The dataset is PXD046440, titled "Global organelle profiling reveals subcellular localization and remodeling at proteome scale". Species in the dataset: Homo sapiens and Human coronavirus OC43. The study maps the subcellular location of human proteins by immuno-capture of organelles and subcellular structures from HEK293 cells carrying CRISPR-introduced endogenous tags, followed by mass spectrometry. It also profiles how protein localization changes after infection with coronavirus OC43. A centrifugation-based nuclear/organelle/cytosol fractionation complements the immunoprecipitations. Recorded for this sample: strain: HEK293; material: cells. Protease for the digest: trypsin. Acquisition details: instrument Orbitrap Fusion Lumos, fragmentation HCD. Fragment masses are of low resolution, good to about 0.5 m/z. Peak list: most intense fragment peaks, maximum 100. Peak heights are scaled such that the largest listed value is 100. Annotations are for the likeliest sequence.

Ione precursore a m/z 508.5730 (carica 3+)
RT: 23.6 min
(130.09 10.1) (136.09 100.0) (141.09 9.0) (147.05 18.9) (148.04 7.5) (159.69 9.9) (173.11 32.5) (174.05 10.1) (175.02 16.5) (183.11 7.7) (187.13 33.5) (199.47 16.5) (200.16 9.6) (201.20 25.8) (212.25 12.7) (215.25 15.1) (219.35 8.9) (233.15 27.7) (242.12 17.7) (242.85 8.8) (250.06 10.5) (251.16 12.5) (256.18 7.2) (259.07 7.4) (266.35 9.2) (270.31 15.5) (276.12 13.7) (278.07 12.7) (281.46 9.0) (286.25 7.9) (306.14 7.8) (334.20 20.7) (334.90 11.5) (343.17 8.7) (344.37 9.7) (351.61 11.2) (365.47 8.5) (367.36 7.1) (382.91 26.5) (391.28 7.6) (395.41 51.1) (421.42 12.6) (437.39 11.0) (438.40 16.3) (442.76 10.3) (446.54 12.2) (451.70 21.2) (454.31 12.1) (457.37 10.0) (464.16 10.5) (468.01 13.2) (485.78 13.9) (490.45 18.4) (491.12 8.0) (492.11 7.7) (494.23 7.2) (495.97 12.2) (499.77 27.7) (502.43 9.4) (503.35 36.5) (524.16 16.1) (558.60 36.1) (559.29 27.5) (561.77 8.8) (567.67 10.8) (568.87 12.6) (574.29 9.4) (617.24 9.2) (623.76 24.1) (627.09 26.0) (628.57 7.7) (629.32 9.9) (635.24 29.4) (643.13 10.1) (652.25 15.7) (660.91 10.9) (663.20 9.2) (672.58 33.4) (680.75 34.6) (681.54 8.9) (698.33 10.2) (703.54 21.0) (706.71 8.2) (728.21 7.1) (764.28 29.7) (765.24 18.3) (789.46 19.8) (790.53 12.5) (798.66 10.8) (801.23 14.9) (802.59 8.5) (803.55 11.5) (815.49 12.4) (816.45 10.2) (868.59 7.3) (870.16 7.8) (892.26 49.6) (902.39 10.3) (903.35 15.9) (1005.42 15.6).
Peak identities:
175.02 y1+ +R
464.16 y3+ +C[+57.0215]E
627.09 y4+ +Y
764.28 y5+ +H
382.91 y5++
892.26 y6+ +Q
446.54 y6++
1005.42 y7+ +L
503.35 y7++
623.76 y9++ +LQ
680.75 y10++ +N
278.07 b2+ +YN
391.28 b3+ +L
286.25 y2-H2O+
494.23 y7-H2O++
250.06 a2+
491.12 a4+
136.09 imm. Y
765.24 y5+ M+1
Possible peptides:
- YNLQLQHYC[+57.0215]ER - 0.99
Molecular formula: C66H98N20O20S
Error: -1.0 ppm
Matched intensity: 28%
Cleavages seen: 9 of 10
Measured neutral mass: 1522.697 Da
Residues whose order the peaks leave open: C9-E10